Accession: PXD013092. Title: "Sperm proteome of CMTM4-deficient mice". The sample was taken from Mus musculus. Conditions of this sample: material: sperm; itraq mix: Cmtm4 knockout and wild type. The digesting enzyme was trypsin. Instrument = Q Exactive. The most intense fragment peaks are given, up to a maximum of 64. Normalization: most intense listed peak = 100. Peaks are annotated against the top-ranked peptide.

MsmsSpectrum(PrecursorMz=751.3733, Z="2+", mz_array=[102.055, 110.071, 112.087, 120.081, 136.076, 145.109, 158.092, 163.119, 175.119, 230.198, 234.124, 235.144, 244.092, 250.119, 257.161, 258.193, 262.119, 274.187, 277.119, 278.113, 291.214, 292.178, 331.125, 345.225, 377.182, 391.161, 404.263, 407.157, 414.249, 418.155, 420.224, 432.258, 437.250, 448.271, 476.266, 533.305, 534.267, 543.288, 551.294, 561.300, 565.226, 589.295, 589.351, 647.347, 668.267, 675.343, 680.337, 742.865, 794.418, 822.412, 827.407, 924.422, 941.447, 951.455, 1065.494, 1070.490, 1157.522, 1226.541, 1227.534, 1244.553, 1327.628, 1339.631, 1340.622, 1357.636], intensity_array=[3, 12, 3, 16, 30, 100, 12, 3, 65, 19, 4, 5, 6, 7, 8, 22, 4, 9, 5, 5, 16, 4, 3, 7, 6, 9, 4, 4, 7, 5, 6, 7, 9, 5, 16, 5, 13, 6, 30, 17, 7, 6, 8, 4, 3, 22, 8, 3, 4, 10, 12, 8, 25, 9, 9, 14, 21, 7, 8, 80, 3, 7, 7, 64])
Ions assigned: [(175.12, "y1 +R"), (274.19, "y2 +V"), (437.25, "y3 +Y"), (551.29, "y4 +N"), (680.34, "y5 +E"), (827.41, "y6 +F"), (941.45, "y7 +N"), (1070.49, "y8 +E"), (1157.52, "y9 +S"), (1244.55, "y10 +S"), (258.19, "b1 +(+144.10)-I"), (345.23, "b2 +S"), (432.26, "b3 +S"), (561.30, "b4 +E"), (675.34, "b5 +N"), (822.41, "b6 +F"), (951.46, "b7 +E"), (1065.49, "b8 +N"), (1327.63, "b10 +YV"), (158.09, "y1-NH3"), (257.16, "y2-NH3"), (420.22, "y3-NH3"), (534.27, "y4-NH3"), (924.42, "y7-NH3"), (1226.54, "y10-H2O"), (1227.53, "y10-NH3"), (414.25, "b3-H2O"), (543.29, "b4-H2O"), (230.20, "a1"), (404.26, "a3"), (533.31, "a4"), (647.35, "a5"), (794.42, "a6"), (742.87, "p-NH3++"), (234.12, "int. NF-CO"), (244.09, "int. EN"), (250.12, "int. NY-CO"), (262.12, "int. NF"), (277.12, "int. FE"), (278.11, "int. NY"), (331.13, "int. SEN"), (377.18, "int. NYV"), (391.16, "int. ENF"), (407.16, "int. ENY"), (418.16, "int. SSEN"), (102.06, "imm(E)"), (112.09, "imm(R-NH3)"), (120.08, "imm(F)"), (136.08, "imm(Y)"), (145.11, "tag ion")]
Peptide matches:
1. (+144.10)-ISSENFENYVR: 99%
Modifications: an iTRAQ 4-plex tag on the N-terminus
Calculated mass: 1500.7331 Da
Precursor error: -0.7 ppm
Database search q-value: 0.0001
Observed mass: 1500.732 Da